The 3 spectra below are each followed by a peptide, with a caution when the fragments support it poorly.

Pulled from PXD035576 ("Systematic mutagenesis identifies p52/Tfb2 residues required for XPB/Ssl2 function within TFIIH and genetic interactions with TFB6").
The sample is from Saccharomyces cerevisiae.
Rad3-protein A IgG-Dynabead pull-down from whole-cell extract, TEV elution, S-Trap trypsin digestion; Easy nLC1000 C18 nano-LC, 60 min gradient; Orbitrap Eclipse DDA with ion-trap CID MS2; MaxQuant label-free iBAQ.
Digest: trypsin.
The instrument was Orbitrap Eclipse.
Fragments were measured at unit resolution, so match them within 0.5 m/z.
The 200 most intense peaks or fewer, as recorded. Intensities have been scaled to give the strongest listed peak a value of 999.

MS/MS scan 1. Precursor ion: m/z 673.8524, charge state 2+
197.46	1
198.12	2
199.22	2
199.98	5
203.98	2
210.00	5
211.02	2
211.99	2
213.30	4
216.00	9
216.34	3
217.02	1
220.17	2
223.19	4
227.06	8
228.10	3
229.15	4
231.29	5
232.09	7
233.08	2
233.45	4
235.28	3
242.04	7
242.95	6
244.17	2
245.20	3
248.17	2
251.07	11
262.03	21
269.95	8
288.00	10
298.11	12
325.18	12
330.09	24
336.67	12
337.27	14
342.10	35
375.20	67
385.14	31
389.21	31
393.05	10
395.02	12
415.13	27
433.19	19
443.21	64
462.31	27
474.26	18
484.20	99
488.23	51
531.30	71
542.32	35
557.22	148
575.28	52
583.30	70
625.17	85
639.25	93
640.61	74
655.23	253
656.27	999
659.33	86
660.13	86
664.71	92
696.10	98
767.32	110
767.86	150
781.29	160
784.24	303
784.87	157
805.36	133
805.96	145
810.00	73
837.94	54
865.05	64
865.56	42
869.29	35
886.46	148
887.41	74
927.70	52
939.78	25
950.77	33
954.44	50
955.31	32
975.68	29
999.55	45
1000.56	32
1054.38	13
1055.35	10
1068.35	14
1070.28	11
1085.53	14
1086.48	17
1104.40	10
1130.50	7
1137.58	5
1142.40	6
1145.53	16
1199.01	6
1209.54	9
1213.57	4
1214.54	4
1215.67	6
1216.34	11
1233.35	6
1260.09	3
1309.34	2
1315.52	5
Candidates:
1. ESMINLQGVIDK (0.90)
Modifications: none; Formula: C57H99N15O20S; Theoretical neutral mass: 1345.6912 Da; Taxon: Saccharomyces cerevisiae; Stretches of unproven order: E1-M3, G8-V9, D11-K12
Peak annotations: 262.03: y2; 330.09: b3-H2O; 375.20: y3; 443.21: b4-H2O; 531.30: y5; 557.22: b5-H2O; 575.28: b5; 659.33: y6; 664.71: precursor-H2O^2; 886.46: y8; 887.41: y8 iso1; 954.44: b9-H2O; 999.55: y9; 1000.56: y9 iso1

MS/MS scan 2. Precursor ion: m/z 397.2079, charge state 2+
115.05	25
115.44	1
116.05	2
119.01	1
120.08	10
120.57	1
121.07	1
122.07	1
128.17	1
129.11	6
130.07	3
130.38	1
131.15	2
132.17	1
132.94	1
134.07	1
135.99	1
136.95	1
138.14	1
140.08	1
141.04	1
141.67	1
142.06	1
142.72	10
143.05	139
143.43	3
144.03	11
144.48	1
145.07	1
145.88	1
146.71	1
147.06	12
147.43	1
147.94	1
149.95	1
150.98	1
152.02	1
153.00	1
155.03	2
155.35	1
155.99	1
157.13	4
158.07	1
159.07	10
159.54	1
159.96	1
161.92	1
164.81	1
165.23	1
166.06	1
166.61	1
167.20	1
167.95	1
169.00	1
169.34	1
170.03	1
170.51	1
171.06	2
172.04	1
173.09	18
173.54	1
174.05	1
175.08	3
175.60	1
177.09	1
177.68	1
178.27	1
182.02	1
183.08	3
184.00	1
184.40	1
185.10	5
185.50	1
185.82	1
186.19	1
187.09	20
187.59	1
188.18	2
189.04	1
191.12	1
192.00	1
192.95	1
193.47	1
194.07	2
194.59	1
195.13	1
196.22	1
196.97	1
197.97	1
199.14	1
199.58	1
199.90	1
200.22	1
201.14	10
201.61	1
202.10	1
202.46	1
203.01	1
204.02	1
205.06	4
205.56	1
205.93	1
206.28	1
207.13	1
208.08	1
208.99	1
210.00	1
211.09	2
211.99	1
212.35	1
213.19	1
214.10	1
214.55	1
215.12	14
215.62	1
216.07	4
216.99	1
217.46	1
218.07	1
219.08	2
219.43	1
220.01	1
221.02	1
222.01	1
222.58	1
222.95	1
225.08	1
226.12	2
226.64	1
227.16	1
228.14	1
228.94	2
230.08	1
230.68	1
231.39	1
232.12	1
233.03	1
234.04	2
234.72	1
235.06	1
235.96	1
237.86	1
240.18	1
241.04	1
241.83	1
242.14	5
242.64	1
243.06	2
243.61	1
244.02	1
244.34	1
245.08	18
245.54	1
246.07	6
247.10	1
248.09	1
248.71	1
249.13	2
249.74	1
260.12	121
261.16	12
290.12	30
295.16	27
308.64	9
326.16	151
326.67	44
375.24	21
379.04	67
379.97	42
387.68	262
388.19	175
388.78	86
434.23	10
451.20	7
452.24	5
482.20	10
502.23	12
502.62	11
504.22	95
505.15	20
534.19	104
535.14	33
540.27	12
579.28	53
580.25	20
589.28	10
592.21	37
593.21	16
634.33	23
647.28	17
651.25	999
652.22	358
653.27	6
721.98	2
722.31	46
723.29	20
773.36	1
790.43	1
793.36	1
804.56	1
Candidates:
1. AAFEDLK (0.95)
Modifications: none; Formula: C36H56N8O12; Theoretical neutral mass: 792.4018 Da; Taxon: Saccharomyces cerevisiae; Stretches of unproven order: L6-K7
Peak annotations: 115.05: a2; 143.05: b2; 260.12: y2; 290.12: b3; 326.16: y5^2; 375.24: y3; 388.19: precursor-H2O^2; 504.22: y4; 505.15: y4 iso1; 534.19: b5; 535.14: b5 iso1; 634.33: y5-NH3; 651.25: y5; 652.22: y5 iso1; 722.31: y6; 723.29: y6 iso1

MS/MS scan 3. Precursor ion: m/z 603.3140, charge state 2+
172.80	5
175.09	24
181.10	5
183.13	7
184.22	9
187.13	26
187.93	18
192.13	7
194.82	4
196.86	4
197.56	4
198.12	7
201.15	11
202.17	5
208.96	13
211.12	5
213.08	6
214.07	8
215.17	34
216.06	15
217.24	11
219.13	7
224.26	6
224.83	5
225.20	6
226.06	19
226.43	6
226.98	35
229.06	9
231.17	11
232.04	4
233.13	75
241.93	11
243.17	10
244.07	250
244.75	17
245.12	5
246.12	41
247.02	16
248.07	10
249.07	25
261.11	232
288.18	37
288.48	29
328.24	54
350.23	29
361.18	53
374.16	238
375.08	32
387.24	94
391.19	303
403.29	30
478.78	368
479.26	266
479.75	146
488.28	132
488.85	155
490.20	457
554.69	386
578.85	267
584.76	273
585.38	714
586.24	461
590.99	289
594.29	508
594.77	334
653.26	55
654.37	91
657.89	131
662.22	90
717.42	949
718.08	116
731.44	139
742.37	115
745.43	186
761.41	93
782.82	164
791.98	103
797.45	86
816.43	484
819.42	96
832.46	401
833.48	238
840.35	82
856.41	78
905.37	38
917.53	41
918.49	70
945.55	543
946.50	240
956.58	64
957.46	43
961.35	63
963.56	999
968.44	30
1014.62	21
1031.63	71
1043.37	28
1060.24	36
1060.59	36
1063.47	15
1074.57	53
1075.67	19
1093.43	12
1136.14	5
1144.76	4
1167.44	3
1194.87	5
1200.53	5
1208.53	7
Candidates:
1. MELSDGSVVIR (0.65)
Peak annotations: 175.09: y1; 233.13: a2; 244.07: b2-NH3; 261.11: b2; 288.18: y2; 374.16: b3; 375.08: b3 iso1; 387.24: y3; 594.29: precursor-H2O^2; 745.43: y7; 819.42: b8; 832.46: y8; 833.48: y8 iso1; 918.49: b9; 945.55: y9; 946.50: y9 iso1; 1031.63: b10; 1074.57: y10; 1075.67: y10 iso1